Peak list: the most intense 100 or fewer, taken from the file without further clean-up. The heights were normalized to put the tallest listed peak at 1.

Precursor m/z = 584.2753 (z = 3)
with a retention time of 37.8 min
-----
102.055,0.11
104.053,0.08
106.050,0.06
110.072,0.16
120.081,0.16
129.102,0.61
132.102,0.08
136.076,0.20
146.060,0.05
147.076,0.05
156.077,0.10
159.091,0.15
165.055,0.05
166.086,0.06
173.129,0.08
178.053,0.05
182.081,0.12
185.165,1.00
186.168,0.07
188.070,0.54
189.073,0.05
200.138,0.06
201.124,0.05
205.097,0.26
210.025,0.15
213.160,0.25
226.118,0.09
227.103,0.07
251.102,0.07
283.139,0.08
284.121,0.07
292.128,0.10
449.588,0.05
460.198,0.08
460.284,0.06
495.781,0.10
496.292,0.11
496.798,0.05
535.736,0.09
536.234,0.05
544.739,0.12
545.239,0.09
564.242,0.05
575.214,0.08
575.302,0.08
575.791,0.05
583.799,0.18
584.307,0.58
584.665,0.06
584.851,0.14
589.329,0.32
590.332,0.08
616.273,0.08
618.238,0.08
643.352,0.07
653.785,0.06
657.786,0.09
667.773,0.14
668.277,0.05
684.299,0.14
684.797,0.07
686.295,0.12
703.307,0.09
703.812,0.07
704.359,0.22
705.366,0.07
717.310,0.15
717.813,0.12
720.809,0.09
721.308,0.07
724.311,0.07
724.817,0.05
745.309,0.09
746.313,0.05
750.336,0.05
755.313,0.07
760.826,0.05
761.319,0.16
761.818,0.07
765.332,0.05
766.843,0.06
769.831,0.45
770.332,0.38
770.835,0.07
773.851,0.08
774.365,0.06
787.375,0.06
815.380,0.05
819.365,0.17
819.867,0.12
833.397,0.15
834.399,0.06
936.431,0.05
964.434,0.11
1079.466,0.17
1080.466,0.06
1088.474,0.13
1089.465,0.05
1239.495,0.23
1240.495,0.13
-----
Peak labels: 106.050 y1 +S, 460.284 y4 +RVV, 589.329 y5 +E, 704.359 y6 +D, 833.397 y7 +E, 964.434 y8 +M, 1079.466 y9 +D, 1239.495 y10 +C[+57.0215], 684.299 y11 2+ +K, 769.831 y13 2+ +GN, 819.365 y14 2+ +V, 213.160 b2 +LV, 787.375 b7, 724.311 b12 2+, 773.851 b13 2+ +V, 815.380 y7-H2O, 760.826 y13-H2O 2+, 761.319 y13-NH3 2+, 765.332 b13-NH3 2+, 185.165 a2, 460.198 internal GNKC[+57.0215], 102.055 immonium E, 104.053 immonium M, 186.168 a2 13C, 590.332 y5 13C, 684.797 y11 2+ 13C, 705.366 y6 13C, 724.817 b12 2+ 13C, 761.818 y13-NH3 2+ 13C, 770.332 y13 2+ 13C, 770.835 y13 2+ 13C2, 819.867 y14 2+ 13C, 834.399 y7 13C, 1080.466 y9 13C, 1240.495 y10 13C
Top hit: LVGNKC[+57.0215]DMEDERVVS
Chance of being right: 99%
Formula: C70H119N21O27S2
Cleavages seen: 13 of 14
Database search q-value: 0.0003
Neutral mass: 1749.804 Da
Stretches of unproven order: G3-N4

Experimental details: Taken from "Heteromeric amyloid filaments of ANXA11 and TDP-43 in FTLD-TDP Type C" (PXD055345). The sample was prepared from Homo sapiens. Sample conditions: material: prefrontal cortex, sarkosyl-insoluble filament extract; clinical group: FTLD-TDP type C; extract: sarkosyl-insoluble, chymotrypsin digest; fraction: 1. Peptides were produced with chymotrypsin as the protease. Instrument used: Q Exactive Plus. Fragmentation used: HCD.